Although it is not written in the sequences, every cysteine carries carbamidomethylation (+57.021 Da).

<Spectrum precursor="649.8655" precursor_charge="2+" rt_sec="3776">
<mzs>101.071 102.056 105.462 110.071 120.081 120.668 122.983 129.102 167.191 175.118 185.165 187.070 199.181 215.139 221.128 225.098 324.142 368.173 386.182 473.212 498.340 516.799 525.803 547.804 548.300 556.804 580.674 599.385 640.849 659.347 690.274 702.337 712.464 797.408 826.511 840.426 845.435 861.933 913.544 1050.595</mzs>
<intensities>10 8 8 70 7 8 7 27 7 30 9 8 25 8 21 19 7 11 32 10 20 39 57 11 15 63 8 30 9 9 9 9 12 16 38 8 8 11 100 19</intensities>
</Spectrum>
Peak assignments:
m/z 175.118: y1
m/z 498.340: y4
m/z 599.385: y5
m/z 712.464: y6
m/z 826.511: y7
m/z 913.544: y8
m/z 1050.595: y9
m/z 525.803: y9++
m/z 386.182: b3
m/z 473.212: b4
m/z 516.799: y9-H2O++
m/z 368.173: b3-H2O
m/z 221.128: a2
m/z 640.849: p-H2O++
m/z 215.139: internal-IT
m/z 225.098: internal-HS
m/z 110.071: immonium H
m/z 120.081: immonium F
Best hit: TFHSNITPILR (prob. 99%)
Mods: none
Formula: C59H95N17O16
Error: +1.7 ppm
Matched intensity: 65%
Species: Bacillus atrophaeus
Observed mass: 1297.716 Da
Order taken from the database: T1-F2, P8-L10

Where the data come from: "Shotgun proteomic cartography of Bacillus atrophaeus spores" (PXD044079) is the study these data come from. Source species: Bacillus atrophaeus ATCC 9372. The sample: strain: ATCC 9372; material: spores; extract: SDS-PAGE single band, trypsin digest. The sample was digested using trypsin. Tandem mass spectra were obtained on Q Exactive HF.